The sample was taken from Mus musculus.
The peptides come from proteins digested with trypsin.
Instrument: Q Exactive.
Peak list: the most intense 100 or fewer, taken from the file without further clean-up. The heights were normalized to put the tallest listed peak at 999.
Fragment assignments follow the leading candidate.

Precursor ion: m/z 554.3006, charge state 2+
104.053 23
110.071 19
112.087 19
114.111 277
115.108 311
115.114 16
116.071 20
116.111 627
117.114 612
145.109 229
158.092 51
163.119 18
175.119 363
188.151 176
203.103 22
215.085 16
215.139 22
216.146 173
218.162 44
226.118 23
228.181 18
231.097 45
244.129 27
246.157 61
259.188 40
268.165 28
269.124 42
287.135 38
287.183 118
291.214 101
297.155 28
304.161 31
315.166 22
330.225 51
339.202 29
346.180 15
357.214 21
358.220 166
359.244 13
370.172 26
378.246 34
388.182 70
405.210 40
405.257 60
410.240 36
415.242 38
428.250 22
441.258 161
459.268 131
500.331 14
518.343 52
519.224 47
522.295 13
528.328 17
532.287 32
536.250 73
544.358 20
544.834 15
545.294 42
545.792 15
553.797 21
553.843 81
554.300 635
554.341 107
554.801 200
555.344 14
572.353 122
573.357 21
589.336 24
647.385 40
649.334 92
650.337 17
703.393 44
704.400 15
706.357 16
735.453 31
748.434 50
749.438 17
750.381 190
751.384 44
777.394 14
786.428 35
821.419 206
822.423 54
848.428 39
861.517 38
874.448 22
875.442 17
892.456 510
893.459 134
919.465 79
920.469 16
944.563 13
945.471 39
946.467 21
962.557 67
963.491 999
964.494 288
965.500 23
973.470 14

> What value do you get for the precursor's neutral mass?
Applying (m/z − 1.00728) × 2 yields 1106.587 Da.

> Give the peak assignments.
precursor^2 554.300, tag reporter 116.111, tag reporter 117.114, y8 892.456, y1 175.119, tag reporter 115.108, tag reporter 114.111, intact tag 145.109, y7 821.419, precursor^2 M+1 554.801, y6 750.381, a1 188.151, b1 216.146, b3 358.220, b4-H2O 441.258, y8 M+1 893.459, b4 459.268, b5 572.353, b2 287.183, y5 649.334, y4 536.250, y3-NH3 388.182, y7 M+1 822.423, a3 330.225, y1-NH3 158.092, y4-NH3 519.224, internal TE 231.097, y6 M+1 751.384, b6 703.393, precursor-H2O^2 545.294, a2 259.188, y3 405.210, y2-NH3 287.135, b7-H2O 786.428, y2 304.161, internal AAT 244.129, internal AAT-H2O 226.118, imm(M) 104.053, internal TL 215.139, y8-H2O 874.448, internal TE-CO 203.103, b5 M+1 573.357, internal AATL 357.214, a5 544.358, imm(R-NH3) 112.087, y5 M+1 650.337, tag reporter 115.114, b6 M+1 704.400, precursor-H2O^2 M+1 545.792, internal TLM 346.180

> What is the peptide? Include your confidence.
#1 (itraq4)-AAATLMTER (99%)

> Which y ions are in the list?
y1, y2, y3, y4, y5, y6, y7 and y8.

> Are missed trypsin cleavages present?
The peptide contains none.

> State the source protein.
Band 3 anion transport protein (Slc4a1, P04919), residues 297 to 305.